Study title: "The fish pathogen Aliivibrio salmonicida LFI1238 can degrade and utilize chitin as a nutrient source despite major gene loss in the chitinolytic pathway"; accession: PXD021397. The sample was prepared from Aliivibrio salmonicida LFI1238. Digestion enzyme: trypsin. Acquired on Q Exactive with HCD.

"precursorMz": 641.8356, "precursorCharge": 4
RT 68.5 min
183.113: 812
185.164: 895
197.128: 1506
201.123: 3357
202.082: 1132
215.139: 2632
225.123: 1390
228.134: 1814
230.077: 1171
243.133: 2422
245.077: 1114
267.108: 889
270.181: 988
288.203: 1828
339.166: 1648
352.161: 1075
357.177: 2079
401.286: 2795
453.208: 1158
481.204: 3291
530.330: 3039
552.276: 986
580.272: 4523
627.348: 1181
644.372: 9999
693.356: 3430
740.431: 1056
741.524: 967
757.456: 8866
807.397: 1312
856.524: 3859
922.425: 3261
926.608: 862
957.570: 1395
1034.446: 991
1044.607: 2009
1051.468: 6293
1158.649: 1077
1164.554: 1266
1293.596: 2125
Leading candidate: DIDHVINDEIELNSTVLNELIR
Match probability: 0.99
Elemental formula: C110H182N30O40; Mass error: +0.1 ppm; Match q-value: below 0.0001; From protein: Exported protein, putative phage protein (VSAL_I1922, B6EGM7); Species: Aliivibrio salmonicida; Observed mass: 2563.313 Da; Order not shown by the fragments: D1-H4, I21-R22
Identified fragments: y2 at 288.20, y3 at 401.29, y4 at 530.33, y5 at 644.37, y6 at 757.46, y7 at 856.52, y8 at 957.57, y9 at 1044.61, y10 at 1158.65, b4 at 481.20, b5 at 580.27, b6 at 693.36, b7 at 807.40, b8 at 922.43, b9 at 1051.47, b10 at 1164.55, b11 at 1293.60, y5-NH3 at 627.35, y6-NH3 at 740.43, b8-NH3^2 at 453.21, b9-NH3 at 1034.45, a2 at 201.12, a5 at 552.28, int NS at 202.08, int EI-CO at 215.14, int EI-H2O at 225.12, int IN at 228.13, int ND at 230.08, int EI at 243.13, int DE at 245.08, int ELN-H2O at 339.17, int DHV at 352.16, int ELN at 357.18